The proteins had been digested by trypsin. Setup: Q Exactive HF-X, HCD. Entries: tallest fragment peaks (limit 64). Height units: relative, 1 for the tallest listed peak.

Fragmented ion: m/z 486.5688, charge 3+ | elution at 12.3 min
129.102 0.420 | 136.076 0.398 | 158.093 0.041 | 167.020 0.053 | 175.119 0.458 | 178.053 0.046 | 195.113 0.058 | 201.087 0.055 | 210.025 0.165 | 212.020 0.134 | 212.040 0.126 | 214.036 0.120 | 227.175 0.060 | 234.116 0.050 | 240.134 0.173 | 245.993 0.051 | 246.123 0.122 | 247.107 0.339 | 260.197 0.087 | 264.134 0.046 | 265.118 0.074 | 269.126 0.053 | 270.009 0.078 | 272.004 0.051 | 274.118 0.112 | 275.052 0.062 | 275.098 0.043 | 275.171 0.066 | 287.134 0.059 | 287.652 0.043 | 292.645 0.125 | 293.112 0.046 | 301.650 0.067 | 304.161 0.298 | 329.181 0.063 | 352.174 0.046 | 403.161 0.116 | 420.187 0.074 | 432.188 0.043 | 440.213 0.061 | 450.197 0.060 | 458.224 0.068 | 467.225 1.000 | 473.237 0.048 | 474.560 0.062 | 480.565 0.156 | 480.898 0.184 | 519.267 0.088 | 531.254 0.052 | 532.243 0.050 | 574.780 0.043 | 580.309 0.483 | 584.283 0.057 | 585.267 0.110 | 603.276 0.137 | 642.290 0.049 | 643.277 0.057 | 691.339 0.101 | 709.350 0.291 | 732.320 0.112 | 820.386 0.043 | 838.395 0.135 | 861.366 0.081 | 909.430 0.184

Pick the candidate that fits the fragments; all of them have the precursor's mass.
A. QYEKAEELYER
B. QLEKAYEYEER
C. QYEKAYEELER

Candidate A.

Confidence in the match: 0.99
What each peak is: 175.12 -> y1, 304.16 -> y2, 467.23 -> y3, 234.12 -> y3(2+), 580.31 -> y4, 709.35 -> y5, 838.40 -> y6, 909.43 -> y7, 519.27 -> y8(2+), 642.29 -> b10(2+), 158.09 -> y1-NH3, 287.13 -> y2-NH3, 450.20 -> y3-NH3, 691.34 -> y5-H2O, 820.39 -> y6-H2O, 574.78 -> y9-H2O(2+), 274.12 -> b2-H2O, 403.16 -> b3-H2O, 531.25 -> b4-H2O, 532.24 -> b4-NH3, 603.28 -> b5-NH3, 301.65 -> b5-H2O(2+), 732.32 -> b6-NH3, 861.37 -> b7-NH3, 264.13 -> a2, 480.57 -> p-H2O(3+), 201.09 -> int AE, 265.12 -> int YE-CO, 293.11 -> int YE, 329.18 -> int EKA, 458.22 -> int EKAE, 136.08 -> imm(Y), 480.90 -> p-H2O(3+) M+1